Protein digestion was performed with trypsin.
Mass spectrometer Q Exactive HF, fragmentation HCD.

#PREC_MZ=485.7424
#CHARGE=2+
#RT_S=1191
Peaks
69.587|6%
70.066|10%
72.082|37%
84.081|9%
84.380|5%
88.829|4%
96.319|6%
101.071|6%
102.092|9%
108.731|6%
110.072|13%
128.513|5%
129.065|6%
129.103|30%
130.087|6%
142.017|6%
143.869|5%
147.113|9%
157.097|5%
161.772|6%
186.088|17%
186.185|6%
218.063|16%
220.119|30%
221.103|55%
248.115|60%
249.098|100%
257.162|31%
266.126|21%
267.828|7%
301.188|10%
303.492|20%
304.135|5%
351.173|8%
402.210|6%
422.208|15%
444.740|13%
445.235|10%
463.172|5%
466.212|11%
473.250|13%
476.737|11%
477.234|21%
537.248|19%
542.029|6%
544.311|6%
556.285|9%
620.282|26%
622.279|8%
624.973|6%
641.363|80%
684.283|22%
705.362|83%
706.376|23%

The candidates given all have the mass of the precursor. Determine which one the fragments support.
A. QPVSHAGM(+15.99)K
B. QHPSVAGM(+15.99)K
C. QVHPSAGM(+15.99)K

The answer is QHPSVAGM(+15.99)K, option B.

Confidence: 98%
What each peak is:
* 70.066 = immonium P
* 72.082 = immonium V
* 84.081 = immonium K-NH3
* 101.071 = a1
* 110.072 = immonium H
* 129.065 = internal-AG
* 129.103 = y1-H2O
* 130.087 = y1-NH3
* 147.113 = y1
* 248.115 = b2-H2O
* 249.098 = b2-NH3
* 266.126 = b2
* 351.173 = y3
* 422.208 = y4
* 476.737 = prec-H2O 2+
* 477.234 = prec-NH3 2+
* 544.311 = y6-CH4SO
* 641.363 = y7-CH4SO
* 705.362 = y7